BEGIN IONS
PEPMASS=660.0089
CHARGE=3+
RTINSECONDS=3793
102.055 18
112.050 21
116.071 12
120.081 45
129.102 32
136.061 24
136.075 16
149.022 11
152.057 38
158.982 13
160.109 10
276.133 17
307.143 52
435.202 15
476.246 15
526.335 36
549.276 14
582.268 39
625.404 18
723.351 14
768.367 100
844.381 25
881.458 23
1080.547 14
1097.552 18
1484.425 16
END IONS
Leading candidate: KGQLVVDNNEISVFQC(cam)K (very likely)
PTMs: carbamidomethylation on C16; Chemical formula: C85H140N24O28S; Matched intensity: 70%; Bonds covered: 7 of 16; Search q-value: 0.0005; Protein match: Glyceraldehyde-3-phosphate dehydrogenase, testis-specific (GAPDHS, Q2KJE5); Residues: 122-138; Precursor neutral mass: 1977.005 Da
Matched peaks: 307.143: y2; 435.202: y3; 582.268: y4; 768.367: y6; 881.458: y7; 526.335: b5; 625.404: b6; 1097.552: b10; 549.276: b10^2; 129.102: y1-H2O; 476.246: b9-NH3^2; 1080.547: b10-NH3; 276.133: int(FQ); 102.055: immonium E; 120.081: immonium F

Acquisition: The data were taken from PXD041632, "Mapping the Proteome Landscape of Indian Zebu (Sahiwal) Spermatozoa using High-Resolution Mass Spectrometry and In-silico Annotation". The sample was obtained from Bos taurus. Sample details: strain: Sahiwal; material: spermatozoa. enzyme=trypsin. The experiment used maXis as its mass spectrometer.